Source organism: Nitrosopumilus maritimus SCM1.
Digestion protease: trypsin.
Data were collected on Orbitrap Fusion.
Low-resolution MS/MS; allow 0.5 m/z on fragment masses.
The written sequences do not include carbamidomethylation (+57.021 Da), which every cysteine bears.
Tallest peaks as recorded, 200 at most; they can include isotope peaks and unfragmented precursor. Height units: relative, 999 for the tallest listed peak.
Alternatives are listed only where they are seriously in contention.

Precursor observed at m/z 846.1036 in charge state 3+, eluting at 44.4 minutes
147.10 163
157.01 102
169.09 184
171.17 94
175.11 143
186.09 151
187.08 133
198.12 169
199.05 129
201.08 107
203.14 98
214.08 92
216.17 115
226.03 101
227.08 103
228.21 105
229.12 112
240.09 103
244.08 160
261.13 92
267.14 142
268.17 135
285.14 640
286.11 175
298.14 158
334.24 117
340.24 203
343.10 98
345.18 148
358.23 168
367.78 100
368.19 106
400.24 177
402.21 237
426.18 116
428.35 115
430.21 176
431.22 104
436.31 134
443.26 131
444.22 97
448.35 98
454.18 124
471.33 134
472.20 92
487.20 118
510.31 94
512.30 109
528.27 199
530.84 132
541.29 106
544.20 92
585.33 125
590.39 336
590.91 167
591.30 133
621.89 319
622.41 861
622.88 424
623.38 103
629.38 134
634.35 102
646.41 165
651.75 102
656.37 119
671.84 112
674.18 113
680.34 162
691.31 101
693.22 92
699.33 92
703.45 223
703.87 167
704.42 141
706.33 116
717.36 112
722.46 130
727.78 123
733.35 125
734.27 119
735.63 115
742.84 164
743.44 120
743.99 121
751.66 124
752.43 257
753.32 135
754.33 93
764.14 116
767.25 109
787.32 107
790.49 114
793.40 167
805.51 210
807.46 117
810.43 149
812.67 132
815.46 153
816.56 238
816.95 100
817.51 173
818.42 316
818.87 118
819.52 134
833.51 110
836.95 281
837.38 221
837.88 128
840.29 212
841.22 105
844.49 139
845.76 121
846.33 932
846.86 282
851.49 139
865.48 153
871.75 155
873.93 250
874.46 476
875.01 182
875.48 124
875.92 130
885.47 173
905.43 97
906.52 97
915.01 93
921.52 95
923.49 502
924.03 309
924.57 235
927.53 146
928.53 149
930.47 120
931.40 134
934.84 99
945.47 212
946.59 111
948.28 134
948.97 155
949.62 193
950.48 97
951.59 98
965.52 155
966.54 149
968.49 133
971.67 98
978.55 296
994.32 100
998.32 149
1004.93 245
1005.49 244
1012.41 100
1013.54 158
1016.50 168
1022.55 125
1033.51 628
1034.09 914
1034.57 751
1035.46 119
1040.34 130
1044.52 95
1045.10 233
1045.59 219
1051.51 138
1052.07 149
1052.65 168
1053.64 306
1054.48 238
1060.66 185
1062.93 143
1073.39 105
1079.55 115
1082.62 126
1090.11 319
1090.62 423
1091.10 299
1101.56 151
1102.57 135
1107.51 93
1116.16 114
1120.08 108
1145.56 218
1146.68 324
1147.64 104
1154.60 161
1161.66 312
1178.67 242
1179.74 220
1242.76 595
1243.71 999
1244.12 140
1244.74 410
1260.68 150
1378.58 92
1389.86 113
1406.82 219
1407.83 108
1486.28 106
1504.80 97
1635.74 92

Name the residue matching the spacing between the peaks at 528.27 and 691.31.
The separation is 163.04, consistent with tyrosine (Y) at residue mass 163.06.

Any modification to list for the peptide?
No, nothing to report.

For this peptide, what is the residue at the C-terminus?
Arginine [R].

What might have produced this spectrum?
AASQLGYVNENEVTDEILSSIKR
Est. probability: 99%

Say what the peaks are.
mz,ion
175.11,y1
285.14,y2-H2O
358.23,b4
471.33,b5
528.27,b6
590.39,y5
691.31,b7
703.45,y6
752.43,y13^2
790.49,b8
816.56,y7
873.93,y15^2
923.49,y16^2
945.47,y8
946.59,y8 M+1
1033.51,b10 or y18^2
1060.66,y9
1090.11,y19^2
1161.66,y10
1260.68,y11
1389.86,y12

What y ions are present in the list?
y1, y5, y6, y7, y8, y9, y10, y11, y12, y13, y15, y16 and y19.

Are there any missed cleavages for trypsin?
1, C-terminal to K22.

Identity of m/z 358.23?
Ion b4 is the peak at m/z 358.23: the first 4 residues (AASQ), charge 1+.

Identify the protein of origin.
Delta-aminolevulinic acid dehydratase (Nmar_0509, A9A1Z2), residues 283 to 305.